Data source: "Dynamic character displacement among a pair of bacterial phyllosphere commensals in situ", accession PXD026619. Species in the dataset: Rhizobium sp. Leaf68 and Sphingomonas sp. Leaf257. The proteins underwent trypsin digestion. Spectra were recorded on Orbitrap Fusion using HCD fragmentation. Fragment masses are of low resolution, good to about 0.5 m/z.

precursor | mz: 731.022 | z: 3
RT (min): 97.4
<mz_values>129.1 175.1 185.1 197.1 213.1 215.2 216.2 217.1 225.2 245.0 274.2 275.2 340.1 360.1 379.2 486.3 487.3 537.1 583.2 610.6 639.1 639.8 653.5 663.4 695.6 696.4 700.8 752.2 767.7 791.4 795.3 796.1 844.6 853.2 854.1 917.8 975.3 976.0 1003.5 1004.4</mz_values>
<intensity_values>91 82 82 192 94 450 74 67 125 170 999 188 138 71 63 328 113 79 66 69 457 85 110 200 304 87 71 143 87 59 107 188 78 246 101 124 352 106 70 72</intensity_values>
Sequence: EIDEDSLIGFLSDRDPDVR
Confidence: 0.99
Modifications: none; Matched intensity: 64%; Bond coverage: 12 of 18; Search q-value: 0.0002; Neutral mass: 2190.044 Da
Marked peaks:
  175.1 y1
  215.2 a2
  225.2 b2-H2O
  274.2 y2
  340.1 b3-H2O
  379.2 y6^2
  486.3 y4
  537.1 y9^2
  583.2 y5-H2O
  610.6 y10^2
  639.1 y11^2
  695.6 y12^2
  752.2 y13^2
  796.1 b14^2
  853.2 y15^2 or b15^2
  917.8 y16^2
  975.3 y17^2